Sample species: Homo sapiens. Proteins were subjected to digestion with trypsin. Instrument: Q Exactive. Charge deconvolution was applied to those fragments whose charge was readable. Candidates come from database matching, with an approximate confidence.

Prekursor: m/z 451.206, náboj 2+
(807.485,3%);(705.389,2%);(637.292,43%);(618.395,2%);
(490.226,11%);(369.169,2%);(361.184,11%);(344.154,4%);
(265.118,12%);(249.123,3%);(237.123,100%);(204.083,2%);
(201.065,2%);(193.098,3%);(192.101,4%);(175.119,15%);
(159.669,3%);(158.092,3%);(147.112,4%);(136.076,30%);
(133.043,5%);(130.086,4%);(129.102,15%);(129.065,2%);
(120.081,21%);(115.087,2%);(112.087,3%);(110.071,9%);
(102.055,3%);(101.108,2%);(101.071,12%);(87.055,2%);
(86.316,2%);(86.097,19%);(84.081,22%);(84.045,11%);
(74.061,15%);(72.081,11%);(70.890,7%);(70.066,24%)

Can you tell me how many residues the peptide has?
Peptide length = 7 residues.

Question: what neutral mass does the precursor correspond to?
Applying (m/z − 1.00728) × 2 yields 900.397 Da.

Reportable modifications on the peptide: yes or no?
Modifications to report: none.

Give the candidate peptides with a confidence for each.
1. TYFEGER (0.98)

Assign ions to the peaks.
237.123 a(2) | 637.292 y(5) | 136.076 Y immonium | 120.081 F immonium | 175.119 y(1) | 74.061 a(1) | 265.118 b(2) | 490.226 y(4) | 84.045 E-H2O immonium | 361.184 y(3) | 344.154 y(3)-NH3 | 102.055 E immonium | 158.092 y(1)-NH3 | 112.087 R-NH3 immonium